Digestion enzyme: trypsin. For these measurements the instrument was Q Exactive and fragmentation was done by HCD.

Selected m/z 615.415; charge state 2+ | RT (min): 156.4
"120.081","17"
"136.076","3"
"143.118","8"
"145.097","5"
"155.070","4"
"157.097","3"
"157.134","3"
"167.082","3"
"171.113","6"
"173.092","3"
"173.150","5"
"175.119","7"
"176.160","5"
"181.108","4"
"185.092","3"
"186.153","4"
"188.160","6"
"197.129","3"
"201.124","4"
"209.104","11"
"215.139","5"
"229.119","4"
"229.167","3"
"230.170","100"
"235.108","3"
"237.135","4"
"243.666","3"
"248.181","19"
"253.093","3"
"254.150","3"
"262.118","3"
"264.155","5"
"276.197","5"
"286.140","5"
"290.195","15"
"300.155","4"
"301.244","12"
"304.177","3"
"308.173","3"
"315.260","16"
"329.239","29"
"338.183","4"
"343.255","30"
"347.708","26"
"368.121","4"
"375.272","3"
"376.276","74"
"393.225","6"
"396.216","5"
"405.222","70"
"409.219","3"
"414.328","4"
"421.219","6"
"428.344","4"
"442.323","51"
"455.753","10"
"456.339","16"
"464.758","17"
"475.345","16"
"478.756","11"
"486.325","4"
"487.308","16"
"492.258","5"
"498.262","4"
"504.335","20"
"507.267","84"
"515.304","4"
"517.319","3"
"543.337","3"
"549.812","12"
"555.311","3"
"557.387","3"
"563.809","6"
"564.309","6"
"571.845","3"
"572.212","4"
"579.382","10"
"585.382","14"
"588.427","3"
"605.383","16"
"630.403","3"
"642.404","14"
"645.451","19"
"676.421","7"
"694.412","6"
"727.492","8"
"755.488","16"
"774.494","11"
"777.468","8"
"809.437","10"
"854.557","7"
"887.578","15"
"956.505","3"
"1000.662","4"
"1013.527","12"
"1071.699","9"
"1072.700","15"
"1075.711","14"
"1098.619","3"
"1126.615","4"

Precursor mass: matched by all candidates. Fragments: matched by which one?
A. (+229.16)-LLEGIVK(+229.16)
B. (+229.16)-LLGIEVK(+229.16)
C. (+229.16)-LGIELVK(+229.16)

Option A. Matched b and y ions stand at 12 for A, 8 for B and 8 for C.

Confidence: very high
Fragment matches: whole tag (230.170), int. LEG (300.155), a1 (315.260), b1 (343.255), y1 (376.276), a2 (428.344), b2 (456.339), y2 (475.345), a3 (557.387), b3 (585.382), y3 (588.427), b4 (642.404), y4 (645.451), a5 (727.492), b5 (755.488), y5 (774.494), b6 (854.557), y6 (887.578)